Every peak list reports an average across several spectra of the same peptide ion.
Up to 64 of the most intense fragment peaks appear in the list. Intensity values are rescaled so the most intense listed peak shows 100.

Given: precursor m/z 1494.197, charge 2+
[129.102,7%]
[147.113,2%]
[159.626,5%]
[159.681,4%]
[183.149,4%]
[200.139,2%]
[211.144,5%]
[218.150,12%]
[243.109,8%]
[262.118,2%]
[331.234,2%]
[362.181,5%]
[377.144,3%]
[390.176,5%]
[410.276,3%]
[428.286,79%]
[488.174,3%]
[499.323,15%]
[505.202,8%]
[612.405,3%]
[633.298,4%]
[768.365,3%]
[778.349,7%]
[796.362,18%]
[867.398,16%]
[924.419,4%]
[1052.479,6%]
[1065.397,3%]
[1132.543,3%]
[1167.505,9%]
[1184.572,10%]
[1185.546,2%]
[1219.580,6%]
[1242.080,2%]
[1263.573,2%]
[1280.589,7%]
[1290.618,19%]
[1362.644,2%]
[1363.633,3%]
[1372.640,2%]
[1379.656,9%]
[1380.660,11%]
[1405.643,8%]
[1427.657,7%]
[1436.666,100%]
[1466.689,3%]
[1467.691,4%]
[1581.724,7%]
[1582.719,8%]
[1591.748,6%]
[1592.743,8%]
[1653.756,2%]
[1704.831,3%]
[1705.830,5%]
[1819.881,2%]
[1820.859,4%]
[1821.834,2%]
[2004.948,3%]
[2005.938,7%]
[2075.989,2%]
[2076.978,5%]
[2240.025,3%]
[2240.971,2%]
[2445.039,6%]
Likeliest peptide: GANFDKYAGQDIVSN(deam)ASC(cam)TTNC(cam)LAPLAK
Conf.: 90%
Could also be: GANFDKYAGQDIVSNASC(cam)TTN(deam)C(cam)LAPLAK (confidence 5%)
Bond coverage: 19 of 27
Protein: Glyceraldehyde-3-phosphate dehydrogenase A (gapA, P0A9B2)
Annotated peaks (top candidate):
[129.102,7%] (y1-H2O)
[147.113,2%] (y1)
[159.626,5%] (none)
[159.681,4%] (none)
[183.149,4%] (int(PL-CO))
[200.139,2%] (y2-H2O)
[211.144,5%] (int(PL))
[218.150,12%] (y2)
[243.109,8%] (b3)
[262.118,2%] (int(NF))
[331.234,2%] (y3)
[362.181,5%] (a4)
[377.144,3%] (int(NFD))
[390.176,5%] (b4)
[410.276,3%] (y4-H2O)
[428.286,79%] (y4)
[488.174,3%] (b5-NH3)
[499.323,15%] (y5)
[505.202,8%] (b5)
[612.405,3%] (y6)
[633.298,4%] (b6)
[768.365,3%] (a7)
[778.349,7%] (b7-H2O)
[796.362,18%] (b7)
[867.398,16%] (b8)
[924.419,4%] (b9)
[1052.479,6%] (b10)
[1065.397,3%] (none)
[1132.543,3%] (none)
[1167.505,9%] (b11)
[1184.572,10%] (none)
[1185.546,2%] (none)
[1219.580,6%] (none)
[1242.080,2%] (none)
[1263.573,2%] (b12-NH3)
[1280.589,7%] (b12)
[1290.618,19%] (none)
[1362.644,2%] (none)
[1363.633,3%] (none)
[1372.640,2%] (none)
[1379.656,9%] (b13)
[1380.660,11%] (b13 isotope)
[1405.643,8%] (none)
[1427.657,7%] (none)
[1436.666,100%] (none)
[1466.689,3%] (b14)
[1467.691,4%] (b14 isotope)
[1581.724,7%] (b15)
[1582.719,8%] (b15 isotope)
[1591.748,6%] (none)
[1592.743,8%] (none)
[1653.756,2%] (none)
[1704.831,3%] (none)
[1705.830,5%] (none)
[1819.881,2%] (none)
[1820.859,4%] (none)
[1821.834,2%] (none)
[2004.948,3%] (none)
[2005.938,7%] (none)
[2075.989,2%] (none)
[2076.978,5%] (none)
[2240.025,3%] (none)
[2240.971,2%] (none)
[2445.039,6%] (none)

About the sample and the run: Organism: Escherichia coli. Ions fragmented via HCD.